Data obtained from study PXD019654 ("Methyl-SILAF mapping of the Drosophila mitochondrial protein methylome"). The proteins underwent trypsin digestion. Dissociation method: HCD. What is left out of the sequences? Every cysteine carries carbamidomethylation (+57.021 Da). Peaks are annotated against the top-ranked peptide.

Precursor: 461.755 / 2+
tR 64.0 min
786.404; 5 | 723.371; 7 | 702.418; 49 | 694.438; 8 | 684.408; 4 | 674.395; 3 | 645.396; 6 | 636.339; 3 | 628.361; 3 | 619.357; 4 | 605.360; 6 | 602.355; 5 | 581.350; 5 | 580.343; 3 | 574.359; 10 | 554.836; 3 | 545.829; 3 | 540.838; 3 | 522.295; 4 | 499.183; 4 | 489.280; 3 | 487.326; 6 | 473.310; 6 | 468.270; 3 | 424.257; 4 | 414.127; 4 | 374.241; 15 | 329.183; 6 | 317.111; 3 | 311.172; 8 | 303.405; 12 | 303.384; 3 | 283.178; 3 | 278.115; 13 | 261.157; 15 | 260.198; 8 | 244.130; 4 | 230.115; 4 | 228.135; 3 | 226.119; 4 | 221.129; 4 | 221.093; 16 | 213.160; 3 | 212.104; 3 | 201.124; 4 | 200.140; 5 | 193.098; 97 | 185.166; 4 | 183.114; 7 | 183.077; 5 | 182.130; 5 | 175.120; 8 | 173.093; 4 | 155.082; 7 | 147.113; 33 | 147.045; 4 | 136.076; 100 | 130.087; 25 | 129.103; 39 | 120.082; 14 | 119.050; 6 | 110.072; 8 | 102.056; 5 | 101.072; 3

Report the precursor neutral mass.
A neutral mass of 921.495 Da follows from (m/z − 1.00728) × 2.

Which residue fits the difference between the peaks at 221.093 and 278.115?
Gap: 57.022 | Match: glycine (G) | Residue mass: 57.021

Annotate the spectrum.
y1 = 147.113; y2 = 261.157; y3 = 374.241; y4 = 473.310; y5 = 574.359; y6 = 645.396; y7 = 702.418; b2 = 221.093; b3 = 278.115; y1-H2O = 129.103; y1-NH3 = 130.087; y2-NH3 = 244.130; y7-H2O = 684.408; a2 = 193.098; int(AT-H2O) = 155.082; int(AT) = 173.093; int(TV-H2O) = 183.114; int(VL-CO) = 185.166; int(LN-CO) = 200.140; int(TV) = 201.124; int(GAT-H2O) = 212.104; int(VL) = 213.160; int(LN) = 228.135; int(GAT) = 230.115; int(GATV) = 329.183; imm. Y = 136.076

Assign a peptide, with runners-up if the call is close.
{"GYGATVLNK": "99%"}

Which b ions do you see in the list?
b2 and b3.

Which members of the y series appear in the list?
y1, y2, y3, y4, y5, y6 and y7.

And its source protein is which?
NAD(P)H oxidoreductase RTN4IP1, mitochondrial (Rtn4ip1, Q8IPZ3), residues 102 to 110.